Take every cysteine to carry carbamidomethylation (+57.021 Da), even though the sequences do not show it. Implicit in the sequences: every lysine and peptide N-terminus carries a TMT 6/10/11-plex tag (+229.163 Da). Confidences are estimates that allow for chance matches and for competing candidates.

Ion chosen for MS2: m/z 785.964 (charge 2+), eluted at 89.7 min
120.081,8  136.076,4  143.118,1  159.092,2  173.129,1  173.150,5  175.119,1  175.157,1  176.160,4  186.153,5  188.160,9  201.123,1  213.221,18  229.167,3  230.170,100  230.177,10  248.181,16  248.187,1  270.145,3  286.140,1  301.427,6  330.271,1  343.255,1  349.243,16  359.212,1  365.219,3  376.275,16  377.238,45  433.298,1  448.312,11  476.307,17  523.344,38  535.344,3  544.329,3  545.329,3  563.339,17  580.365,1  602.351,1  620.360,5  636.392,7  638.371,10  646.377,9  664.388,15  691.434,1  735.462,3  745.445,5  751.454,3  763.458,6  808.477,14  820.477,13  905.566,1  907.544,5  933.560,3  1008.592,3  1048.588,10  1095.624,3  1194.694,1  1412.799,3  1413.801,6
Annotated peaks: y1 at 376.275; y2 at 523.344; y3 at 638.371; y4 at 751.454; y5 at 808.477; y6 at 907.544; y7 at 1008.592; y8 at 1095.624; y9 at 1194.694; b1 at 377.238; b2 at 476.307; b3 at 563.339; b4 at 664.388; b5 at 763.458; b6 at 820.477; b7 at 933.560; b8 at 1048.588; y3-H2O at 620.360; b3-H2O at 545.329; b4-H2O at 646.377; b5-H2O at 745.445; a1 at 349.243; a2 at 448.312; a3 at 535.344; a4 at 636.392; a5 at 735.462; a7 at 905.566; internal TV-CO at 173.129; internal TV at 201.123; internal GID at 286.140; imm. F at 120.081; cleaved tag at 230.170
Potential peptides:
1) FVSTVGIDFK, 0.99
Mods: only the fixed ones; Elemental formula: C69[13C]8H121N13[15N]2O19; Theoretical neutral mass: 1569.9172 Da; Intensity explained: 78%; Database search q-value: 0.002; Observed mass: 1569.913 Da; Termini: one end was not made by the enzyme; Stretches of unproven order: none

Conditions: Biological source: Mus musculus. Sample details: run type: fraction series; material: hippocampus; time: 12 months of age; extract: RIPA-insoluble fraction (8 M urea, 2% SDS); tmt mix: wild type and N40K transgenic; fraction: 29. Proteolytic enzyme: trypsin. Instrument: Q Exactive HF; fragmentation: HCD.